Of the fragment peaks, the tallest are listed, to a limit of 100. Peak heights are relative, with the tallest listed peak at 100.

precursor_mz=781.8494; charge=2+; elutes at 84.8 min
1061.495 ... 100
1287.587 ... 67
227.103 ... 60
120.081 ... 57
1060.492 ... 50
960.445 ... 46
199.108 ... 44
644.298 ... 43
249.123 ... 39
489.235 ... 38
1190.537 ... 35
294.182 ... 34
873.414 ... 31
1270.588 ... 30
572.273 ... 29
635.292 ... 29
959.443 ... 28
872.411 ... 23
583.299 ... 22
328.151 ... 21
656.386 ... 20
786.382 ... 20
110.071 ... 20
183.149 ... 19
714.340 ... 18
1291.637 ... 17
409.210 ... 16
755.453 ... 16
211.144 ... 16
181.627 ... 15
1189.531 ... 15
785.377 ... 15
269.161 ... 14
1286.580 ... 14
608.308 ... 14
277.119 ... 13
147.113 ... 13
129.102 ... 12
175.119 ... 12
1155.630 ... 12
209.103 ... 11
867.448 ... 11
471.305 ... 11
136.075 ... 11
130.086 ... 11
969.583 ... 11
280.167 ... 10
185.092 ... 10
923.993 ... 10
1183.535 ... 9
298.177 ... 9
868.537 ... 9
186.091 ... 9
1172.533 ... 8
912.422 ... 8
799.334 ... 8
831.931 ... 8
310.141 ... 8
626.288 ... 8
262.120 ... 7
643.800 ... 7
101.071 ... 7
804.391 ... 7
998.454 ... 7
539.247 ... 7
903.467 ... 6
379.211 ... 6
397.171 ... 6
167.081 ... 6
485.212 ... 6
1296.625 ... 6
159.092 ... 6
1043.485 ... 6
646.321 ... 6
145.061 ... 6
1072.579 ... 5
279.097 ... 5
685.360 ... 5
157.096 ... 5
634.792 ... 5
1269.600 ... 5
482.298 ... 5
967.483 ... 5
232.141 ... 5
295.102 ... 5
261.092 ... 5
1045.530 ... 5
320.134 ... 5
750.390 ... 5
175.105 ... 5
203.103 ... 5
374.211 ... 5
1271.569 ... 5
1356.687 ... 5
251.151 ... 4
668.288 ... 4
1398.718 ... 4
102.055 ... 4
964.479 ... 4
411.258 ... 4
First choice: FEPETSSAMGFGFR
Reliability: 0.99
Modifications: none | Chemical formula: C70H99N17O22S | Precursor error: -1.8 ppm | Source protein: Translation factor GUF1 homolog, chloroplastic (At5g08650, Q9FNM5) | Protein positions: 407-420 | Protein's organism: Arabidopsis thaliana | Neutral mass: 1561.684 Da
Identified fragments:
102.06: imm. E
120.08: imm. F
175.12: y1
249.12: a2
262.12: int. GFG
277.12: b2
310.14: int. PET-H2O
328.15: int. PET
379.21: y3
583.30: y5
634.79: y12-H2O^2
643.80: y12^2
714.34: y6
785.38: y7
872.41: y8
959.44: y9
1060.49: y10
1189.53: y11
1286.58: y12

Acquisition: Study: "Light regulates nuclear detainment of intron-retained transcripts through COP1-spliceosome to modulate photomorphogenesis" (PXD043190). The sample is from Arabidopsis thaliana. Proteolysis: trypsin. Spectra from Orbitrap Fusion, fragmentation method HCD.